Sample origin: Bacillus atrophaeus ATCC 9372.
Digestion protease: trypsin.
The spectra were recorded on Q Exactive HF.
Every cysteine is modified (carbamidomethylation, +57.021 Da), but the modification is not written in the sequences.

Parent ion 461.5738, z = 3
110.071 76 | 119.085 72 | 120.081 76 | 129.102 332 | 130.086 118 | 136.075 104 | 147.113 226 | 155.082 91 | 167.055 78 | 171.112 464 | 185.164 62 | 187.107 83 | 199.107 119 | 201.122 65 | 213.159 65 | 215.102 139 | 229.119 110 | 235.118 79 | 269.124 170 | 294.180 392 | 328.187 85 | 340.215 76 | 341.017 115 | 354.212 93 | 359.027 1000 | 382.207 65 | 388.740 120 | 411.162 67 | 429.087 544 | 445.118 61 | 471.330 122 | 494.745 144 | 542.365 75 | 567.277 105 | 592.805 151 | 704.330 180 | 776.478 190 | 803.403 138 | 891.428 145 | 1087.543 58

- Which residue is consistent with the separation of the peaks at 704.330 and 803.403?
  Between the peaks lies a gap of 99.073, matching valine (V), for which the residue mass is 99.068.

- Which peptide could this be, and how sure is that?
  1. TPPGNIVHTGDFK, high, 99%

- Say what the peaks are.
  y1 (147.113), y2 (294.180), y5 (567.277), y6 (704.330), y7 (803.403), y10 (1087.543), y11(2+) (592.805), b2 (199.107), y1-H2O (129.102), y1-NH3 (130.086), a2 (171.112), internal PGN (269.124), internal PGNI (382.207), internal HTGD (411.162), imm H (110.071), imm F (120.081)

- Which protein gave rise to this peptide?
  Ribonuclease J (rnj, A0ABM5LVU7), residues 154 to 166.

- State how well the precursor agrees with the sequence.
  Taking 461.5736 as the calculated m/z, the error equals +0.4 ppm.

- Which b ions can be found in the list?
  b2.

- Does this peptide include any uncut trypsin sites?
  Count: 0.